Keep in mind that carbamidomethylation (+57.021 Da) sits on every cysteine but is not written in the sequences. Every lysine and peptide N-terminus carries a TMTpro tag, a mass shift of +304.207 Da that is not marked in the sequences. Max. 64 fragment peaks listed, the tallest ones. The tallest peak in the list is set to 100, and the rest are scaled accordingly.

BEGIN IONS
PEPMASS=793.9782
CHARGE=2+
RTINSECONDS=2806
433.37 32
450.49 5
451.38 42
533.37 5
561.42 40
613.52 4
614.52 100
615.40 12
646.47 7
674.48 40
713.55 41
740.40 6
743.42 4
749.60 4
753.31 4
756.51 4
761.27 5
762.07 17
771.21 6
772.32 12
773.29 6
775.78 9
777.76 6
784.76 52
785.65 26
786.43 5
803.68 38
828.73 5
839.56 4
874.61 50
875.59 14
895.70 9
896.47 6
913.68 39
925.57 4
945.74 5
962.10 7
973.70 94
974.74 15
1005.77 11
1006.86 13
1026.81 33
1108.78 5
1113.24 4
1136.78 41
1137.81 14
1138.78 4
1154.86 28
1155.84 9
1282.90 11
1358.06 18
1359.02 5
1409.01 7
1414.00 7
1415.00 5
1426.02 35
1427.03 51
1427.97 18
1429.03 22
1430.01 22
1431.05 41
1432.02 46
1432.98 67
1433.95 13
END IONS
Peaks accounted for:
* 451.38 = y1 +K
* 614.52 = y2 +Y
* 713.55 = y3 +V
* 784.76 = y4 +A
* 913.68 = y5 +E
* 1026.81 = y6 +L
* 1154.86 = y7 +Q
* 433.37 = b1 +Q
* 561.42 = b2 +Q
* 674.48 = b3 +L
* 803.68 = b4 +E
* 874.61 = b5 +A
* 973.70 = b6 +V
* 1136.78 = b7 +Y
* 895.70 = y5-H2O
* 533.37 = a2
* 646.47 = a3
* 945.74 = a6
* 1108.78 = a7
* 615.40 = y2 13C
* 785.65 = y4 13C
* 875.59 = b5 13C
* 974.74 = b6 13C
* 1155.84 = y7 13C
Candidate sequences:
1. QQLEAVYK [99%]
Theoretical neutral mass: 1585.9325 Da
Explained intensity: 59%
Bond coverage: 7 of 7
Species: Homo sapiens
Observed mass: 1585.942 Da
Stretches of unproven order: none

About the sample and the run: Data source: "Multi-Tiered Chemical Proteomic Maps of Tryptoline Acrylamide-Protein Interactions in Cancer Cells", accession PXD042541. The sample was taken from Homo sapiens. Sample conditions: strain: Ramos; material: cells. The digest was prepared with trypsin. The technique used to fragment the peptides was CID. The fragment scans are low resolution (about ±0.5 m/z).